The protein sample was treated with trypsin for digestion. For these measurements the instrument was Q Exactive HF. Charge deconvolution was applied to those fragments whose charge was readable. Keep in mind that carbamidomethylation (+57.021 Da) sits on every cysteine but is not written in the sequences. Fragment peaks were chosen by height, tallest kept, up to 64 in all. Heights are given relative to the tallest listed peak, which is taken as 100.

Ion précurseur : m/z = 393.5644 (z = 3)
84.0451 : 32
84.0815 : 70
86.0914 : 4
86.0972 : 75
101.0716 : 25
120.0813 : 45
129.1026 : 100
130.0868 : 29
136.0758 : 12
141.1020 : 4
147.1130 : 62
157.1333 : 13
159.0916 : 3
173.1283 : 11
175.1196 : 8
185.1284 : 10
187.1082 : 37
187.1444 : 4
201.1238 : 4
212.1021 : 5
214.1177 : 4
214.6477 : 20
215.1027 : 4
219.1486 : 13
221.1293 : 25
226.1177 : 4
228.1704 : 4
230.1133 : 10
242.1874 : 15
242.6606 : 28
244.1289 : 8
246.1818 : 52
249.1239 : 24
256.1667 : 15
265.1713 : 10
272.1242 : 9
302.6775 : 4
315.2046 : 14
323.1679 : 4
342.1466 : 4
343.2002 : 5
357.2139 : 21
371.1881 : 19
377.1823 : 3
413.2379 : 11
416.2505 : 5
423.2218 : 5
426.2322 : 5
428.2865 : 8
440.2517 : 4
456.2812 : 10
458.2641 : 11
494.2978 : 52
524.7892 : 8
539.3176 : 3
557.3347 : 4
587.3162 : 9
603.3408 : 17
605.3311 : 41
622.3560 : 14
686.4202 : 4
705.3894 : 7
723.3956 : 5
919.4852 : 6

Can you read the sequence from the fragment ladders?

Precursor neutral mass is 1177.671 Da (m/z 393.5644, charge state 3+).

y-ion ladder, read starting at the C-terminus, from H2O plus a proton (19.018):
y1 147.1130: +128.0952 = K
y2 246.1818: +99.0688 = V
y4 494.2978: +248.1160 = possibly F + T
y5 622.3560: +128.0582 = Q
y6 723.3956: +101.0396 = T
Interval from the last y ion to the full peptide (MH+): 455.28 = residues not identified by this step

From a start of one proton (1.007), the b ions read from the N-terminal end:
b2 242.1874: +241.1801 = possibly K + L/I
b3 357.2139: +115.0265 = D
b4 456.2812: +99.0673 = V
b5 557.3347: +101.0535 = T

Partial sequence: [241.1801 Da]DVTQ[248.1160 Da]VK.

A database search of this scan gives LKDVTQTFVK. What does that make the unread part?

- LK: calculated 241.179, observed 241.1801
- TF: calculated 248.116, observed 248.1160
Peptide mass: 1177.671 Da (calculated).

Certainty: 99%
Assigned peaks: 84.0451 is imm(Q-NH3) | 84.0815 is imm(K-NH3) | 86.0972 is imm(L/I) | 101.0716 is imm(Q) | 120.0813 is imm(F) | 129.1026 is y1-H2O | 130.0868 is y1-NH3 | 147.1130 is y1 | 173.1283 is VT-CO internal | 187.1082 is DV-CO internal | 201.1238 is VT internal | 212.1021 is TQ-H2O internal | 215.1027 is DV internal | 221.1293 is TF-CO internal | 228.1704 is y2-H2O | 230.1133 is TQ internal | 242.1874 is b2 | 244.1289 is KD internal | 246.1818 is y2 | 249.1239 is TF internal | 302.6775 is y5-H2O++ | 343.2002 is b6++ | 357.2139 is b3 | 377.1823 is QTF internal | 428.2865 is a4 | 456.2812 is b4 | 494.2978 is y4 | 524.7892 is y9-NH3++ | 539.3176 is b5-H2O | 557.3347 is b5 | 605.3311 is y5-NH3 | 622.3560 is y5 | 705.3894 is y6-H2O | 723.3956 is y6 | 919.4852 is y8-H2O